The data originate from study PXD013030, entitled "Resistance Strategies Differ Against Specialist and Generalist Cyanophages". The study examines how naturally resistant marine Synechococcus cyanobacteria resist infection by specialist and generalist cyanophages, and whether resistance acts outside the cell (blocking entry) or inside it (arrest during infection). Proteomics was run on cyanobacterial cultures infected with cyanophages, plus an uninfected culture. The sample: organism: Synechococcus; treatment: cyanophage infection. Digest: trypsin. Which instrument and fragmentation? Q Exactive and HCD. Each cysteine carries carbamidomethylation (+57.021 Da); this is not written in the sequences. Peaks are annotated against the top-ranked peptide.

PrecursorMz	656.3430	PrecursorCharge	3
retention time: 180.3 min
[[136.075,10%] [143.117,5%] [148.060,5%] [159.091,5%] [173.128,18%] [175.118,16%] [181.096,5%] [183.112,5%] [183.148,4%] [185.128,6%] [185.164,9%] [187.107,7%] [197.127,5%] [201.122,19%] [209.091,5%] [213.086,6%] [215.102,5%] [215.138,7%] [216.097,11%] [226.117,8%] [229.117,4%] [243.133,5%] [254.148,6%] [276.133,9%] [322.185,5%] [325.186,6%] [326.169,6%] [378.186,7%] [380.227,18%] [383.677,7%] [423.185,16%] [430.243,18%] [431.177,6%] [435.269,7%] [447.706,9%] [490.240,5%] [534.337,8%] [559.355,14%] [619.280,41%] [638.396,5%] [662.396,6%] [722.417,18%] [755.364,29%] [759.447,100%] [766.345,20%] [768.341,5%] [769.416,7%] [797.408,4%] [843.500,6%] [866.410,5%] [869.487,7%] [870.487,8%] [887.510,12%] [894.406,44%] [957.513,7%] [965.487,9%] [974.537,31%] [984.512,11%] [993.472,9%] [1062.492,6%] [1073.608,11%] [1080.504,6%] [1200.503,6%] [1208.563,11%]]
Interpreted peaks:
m/z 175.118: y1 +R
m/z 322.185: y2 +F
m/z 435.269: y3 +I
m/z 534.337: y4 +V
m/z 662.396: y5 +Q
m/z 759.447: y6 +P
m/z 380.227: y6^2+
m/z 887.510: y7 +Q
m/z 974.537: y8 +S
m/z 1073.608: y9 +V
m/z 490.240: b4
m/z 619.280: b5 +E
m/z 766.345: b6 +F
m/z 383.677: b6^2+
m/z 894.406: b7 +Q
m/z 447.706: b7^2+
m/z 993.472: b8 +V
m/z 1080.504: b9 +S
m/z 1208.563: b10 +Q
m/z 957.513: y8-NH3
m/z 1062.492: b9-H2O
m/z 866.410: a7
m/z 187.107: internal VS
m/z 216.097: internal SQ
m/z 226.117: internal QP
m/z 276.133: internal FQ
m/z 325.186: internal PQV
Candidate: REGFEFQVSQPQVIFR
Confidence in the match: very strong, 99%
PTMs: none | Elemental formula: C90H135N25O25 | Share of listed intensity explained: 57% | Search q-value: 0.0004 | Residues whose order the peaks leave open: R1-F4